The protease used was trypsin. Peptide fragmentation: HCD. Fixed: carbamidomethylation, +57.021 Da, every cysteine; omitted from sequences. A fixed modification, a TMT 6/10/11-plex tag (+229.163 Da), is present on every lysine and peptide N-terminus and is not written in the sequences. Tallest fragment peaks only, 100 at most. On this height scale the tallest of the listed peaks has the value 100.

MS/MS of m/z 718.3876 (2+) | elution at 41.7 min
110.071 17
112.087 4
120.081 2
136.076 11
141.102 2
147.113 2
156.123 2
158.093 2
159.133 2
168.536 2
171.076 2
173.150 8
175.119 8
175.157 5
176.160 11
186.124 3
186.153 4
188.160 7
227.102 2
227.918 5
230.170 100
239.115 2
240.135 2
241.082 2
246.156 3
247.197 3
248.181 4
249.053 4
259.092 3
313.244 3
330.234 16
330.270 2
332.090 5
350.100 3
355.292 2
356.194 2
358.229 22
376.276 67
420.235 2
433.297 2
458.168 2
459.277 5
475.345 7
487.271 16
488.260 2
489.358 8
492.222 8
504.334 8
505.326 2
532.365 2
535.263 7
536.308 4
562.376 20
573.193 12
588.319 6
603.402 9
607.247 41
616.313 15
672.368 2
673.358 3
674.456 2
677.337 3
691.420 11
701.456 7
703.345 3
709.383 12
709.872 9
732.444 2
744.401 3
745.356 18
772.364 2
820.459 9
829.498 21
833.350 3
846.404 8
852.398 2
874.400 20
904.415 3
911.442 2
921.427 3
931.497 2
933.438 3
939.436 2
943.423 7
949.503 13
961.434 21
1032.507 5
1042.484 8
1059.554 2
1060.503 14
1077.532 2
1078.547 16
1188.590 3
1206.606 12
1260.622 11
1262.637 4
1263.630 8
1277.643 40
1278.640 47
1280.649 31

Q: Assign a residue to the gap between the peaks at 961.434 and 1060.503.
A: That is a gap of 99.069, so it matches valine (V) (residue mass 99.068).

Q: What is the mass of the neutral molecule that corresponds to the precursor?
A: It comes to 1434.761 Da, via (m/z − 1.00728) × 2.

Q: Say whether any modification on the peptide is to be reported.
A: Negative.

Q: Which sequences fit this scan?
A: QEEEESVK
Confidence in the match: 0.99

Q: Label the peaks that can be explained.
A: 230.170: cleaved tag, 376.276: y1+, 358.229: b1+, 961.434: b6+, 874.400: b5+, 562.376: y3+, 745.356: b4+, 487.271: b2+, 1078.547: y7+, 330.234: a1+, 616.313: b3+, 1060.503: b7+, 949.503: y6+, 709.383: p-H2O++, 691.420: y4+, 709.872: p-NH3++, 820.459: y5+, 846.404: a5+, 1042.484: b7-H2O+, 943.423: b6-H2O+, 475.345: y2+, 588.319: a3+, 459.277: a2+, 1032.507: a7+, 933.438: a6+, 931.497: y6-H2O+

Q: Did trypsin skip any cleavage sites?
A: None were missed.